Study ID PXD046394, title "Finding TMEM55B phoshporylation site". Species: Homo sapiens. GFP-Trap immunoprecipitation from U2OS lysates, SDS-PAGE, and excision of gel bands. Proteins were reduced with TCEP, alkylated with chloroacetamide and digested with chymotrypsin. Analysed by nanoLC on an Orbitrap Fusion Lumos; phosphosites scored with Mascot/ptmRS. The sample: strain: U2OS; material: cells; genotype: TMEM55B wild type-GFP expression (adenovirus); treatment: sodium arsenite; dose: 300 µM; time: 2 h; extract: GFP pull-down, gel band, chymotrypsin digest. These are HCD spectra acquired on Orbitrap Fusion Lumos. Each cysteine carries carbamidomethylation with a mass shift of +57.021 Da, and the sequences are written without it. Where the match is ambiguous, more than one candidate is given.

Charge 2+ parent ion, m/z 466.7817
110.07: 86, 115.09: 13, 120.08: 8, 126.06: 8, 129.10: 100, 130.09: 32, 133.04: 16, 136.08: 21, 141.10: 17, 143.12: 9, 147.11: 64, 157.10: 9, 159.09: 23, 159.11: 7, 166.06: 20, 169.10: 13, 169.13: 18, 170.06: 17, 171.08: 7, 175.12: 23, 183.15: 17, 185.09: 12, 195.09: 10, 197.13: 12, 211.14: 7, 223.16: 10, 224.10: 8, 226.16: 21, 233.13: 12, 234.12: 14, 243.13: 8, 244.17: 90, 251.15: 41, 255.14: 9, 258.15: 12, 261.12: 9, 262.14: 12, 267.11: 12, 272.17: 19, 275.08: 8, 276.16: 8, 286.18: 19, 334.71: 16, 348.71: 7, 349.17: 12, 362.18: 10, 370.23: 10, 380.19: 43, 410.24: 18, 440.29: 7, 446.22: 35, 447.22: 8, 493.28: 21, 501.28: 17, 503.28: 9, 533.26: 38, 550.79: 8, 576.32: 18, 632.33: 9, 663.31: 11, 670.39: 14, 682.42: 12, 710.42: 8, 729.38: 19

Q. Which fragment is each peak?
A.
y1: 147.11
y2: 244.17
y4: 440.29
y6: 682.42
y7++: 410.24
b2: 251.15
b3: 380.19
b4: 493.28
y1-H2O: 129.10
y1-NH3: 130.09
y2-H2O: 226.16
b3-H2O: 362.18
a2: 223.16
H immonium: 110.07

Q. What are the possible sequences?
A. LHELPVPK
ID confidence: high, 99%

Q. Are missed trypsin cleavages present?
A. There are none.